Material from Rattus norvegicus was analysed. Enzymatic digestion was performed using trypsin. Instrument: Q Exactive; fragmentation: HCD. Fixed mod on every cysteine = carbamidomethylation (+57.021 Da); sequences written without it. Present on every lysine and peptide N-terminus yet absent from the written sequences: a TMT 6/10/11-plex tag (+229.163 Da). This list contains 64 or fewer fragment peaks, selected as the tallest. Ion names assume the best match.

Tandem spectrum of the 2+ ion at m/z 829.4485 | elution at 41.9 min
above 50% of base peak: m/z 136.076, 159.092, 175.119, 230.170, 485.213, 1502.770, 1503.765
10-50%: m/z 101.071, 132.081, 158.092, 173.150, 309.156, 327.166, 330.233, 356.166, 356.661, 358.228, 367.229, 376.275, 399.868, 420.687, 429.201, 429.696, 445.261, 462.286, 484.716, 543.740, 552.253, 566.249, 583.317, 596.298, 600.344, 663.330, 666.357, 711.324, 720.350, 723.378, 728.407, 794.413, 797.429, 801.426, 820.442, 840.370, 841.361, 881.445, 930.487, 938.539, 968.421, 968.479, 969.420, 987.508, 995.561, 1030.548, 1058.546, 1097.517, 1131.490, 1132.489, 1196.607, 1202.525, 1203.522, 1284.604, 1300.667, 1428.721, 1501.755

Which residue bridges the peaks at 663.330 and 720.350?
Peak-to-peak difference 57.020; matches glycine (G), residue mass 57.021.

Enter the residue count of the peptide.
Peptide length = 13 residues.

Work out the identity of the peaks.
  230.170 cleaved tag
  159.092 imm. W
  175.119 y(1)
  358.228 b(1)
  1196.607 y(11)-NH3
  1058.546 b(8)
  987.508 b(7)
  720.350 b(4)
  1300.667 y(12)
  995.561 y(10)
  330.233 a(1)
  600.344 y(5)
  583.317 y(5)-NH3
  101.071 imm. Q
  820.442 precursor-H2O²⁺
  663.330 b(3)
  327.166 internal PTQ
  158.092 y(1)-NH3
  445.261 b(2)
  728.407 y(7)
  930.487 b(6)
  938.539 y(9)
  1030.548 a(8)
  309.156 internal PTQ-H2O

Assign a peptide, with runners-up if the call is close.
QSW(diox)GPLGAPTQVR (prob. 90%)

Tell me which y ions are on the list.
y1, y5, y7, y9, y10 and y12.

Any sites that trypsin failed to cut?
None.